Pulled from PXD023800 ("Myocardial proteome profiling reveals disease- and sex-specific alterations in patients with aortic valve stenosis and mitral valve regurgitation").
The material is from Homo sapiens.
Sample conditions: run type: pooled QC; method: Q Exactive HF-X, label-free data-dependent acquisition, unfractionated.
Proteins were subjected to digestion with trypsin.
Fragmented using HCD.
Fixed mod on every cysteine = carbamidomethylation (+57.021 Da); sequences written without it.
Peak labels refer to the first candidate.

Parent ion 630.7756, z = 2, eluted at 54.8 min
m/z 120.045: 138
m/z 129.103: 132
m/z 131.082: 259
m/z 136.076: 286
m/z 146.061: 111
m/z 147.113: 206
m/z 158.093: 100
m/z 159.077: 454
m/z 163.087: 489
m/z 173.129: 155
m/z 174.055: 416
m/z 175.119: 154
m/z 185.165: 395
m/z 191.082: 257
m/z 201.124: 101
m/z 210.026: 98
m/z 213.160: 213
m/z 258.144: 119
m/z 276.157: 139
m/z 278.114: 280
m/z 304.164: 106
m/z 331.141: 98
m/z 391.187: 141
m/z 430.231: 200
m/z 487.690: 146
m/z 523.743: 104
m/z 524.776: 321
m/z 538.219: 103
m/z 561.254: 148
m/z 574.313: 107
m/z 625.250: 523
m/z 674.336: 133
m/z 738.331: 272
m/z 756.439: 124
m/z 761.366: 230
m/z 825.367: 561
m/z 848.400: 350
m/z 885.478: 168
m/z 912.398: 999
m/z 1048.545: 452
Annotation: y1 = 147.113, y2 = 276.157, y3 = 391.187, y4 = 538.219, y5 = 625.250, y6 = 738.331, y7 = 825.367, y8 = 912.398, b2 = 159.077, y1-H2O = 129.103, y2-H2O = 258.144, y5-CH4SO = 561.254, y6-CH4SO = 674.336, y7-CH4SO = 761.366, y8-CH4SO = 848.400, b3-H2O = 331.141, a2 = 131.082
Peptide call: ASW[Trp->Kynurenin]SSLSM[Oxidation]DEK - 90%
Mods: oxidation to kynurenine on W3 and oxidation on M8; Calculated monoisotopic mass: 1259.5340 Da; Precursor error: +2.1 ppm; Share of listed intensity explained: 50%; Cleavages seen: 9 of 10; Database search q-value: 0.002; Observed mass: 1259.537 Da; Stretches of unproven order: A1-S2